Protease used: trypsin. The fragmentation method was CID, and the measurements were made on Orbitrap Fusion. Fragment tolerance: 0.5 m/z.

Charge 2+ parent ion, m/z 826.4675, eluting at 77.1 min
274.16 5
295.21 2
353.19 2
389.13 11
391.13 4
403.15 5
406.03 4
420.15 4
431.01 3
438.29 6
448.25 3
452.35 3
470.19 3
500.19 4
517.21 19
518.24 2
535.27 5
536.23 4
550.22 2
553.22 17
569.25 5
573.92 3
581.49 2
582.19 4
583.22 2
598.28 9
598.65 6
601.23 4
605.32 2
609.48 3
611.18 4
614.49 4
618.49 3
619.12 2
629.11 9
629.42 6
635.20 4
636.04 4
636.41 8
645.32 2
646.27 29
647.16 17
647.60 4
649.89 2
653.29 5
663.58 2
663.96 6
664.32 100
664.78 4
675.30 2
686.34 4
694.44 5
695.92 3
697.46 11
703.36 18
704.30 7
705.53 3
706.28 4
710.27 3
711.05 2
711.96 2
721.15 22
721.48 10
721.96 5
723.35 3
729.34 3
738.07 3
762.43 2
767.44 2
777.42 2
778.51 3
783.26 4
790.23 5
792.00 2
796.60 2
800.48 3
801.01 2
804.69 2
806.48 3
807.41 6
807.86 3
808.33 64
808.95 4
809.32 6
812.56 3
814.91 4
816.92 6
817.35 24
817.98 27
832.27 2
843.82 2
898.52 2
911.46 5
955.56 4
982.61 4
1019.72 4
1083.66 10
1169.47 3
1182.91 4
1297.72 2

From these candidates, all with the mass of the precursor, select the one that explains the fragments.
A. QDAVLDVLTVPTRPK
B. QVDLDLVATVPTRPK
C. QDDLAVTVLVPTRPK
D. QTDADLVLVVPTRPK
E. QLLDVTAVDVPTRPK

Best fit: E
Matched fragment ions of the b and y series: 5 for A, 6 for B, 6 for C, 7 for D and 13 for E.

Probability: 0.99
Fragment assignments: 452.35 is b4-H2O, 470.19 is b4, 569.25 is b5, 598.28 is y5, 653.29 is b6-NH3, 697.46 is y6, 723.35 is b7-H2O, 817.35 is precursor-H2O^2+, 955.56 is b9, 982.61 is y9, 1083.66 is y10, 1297.72 is y12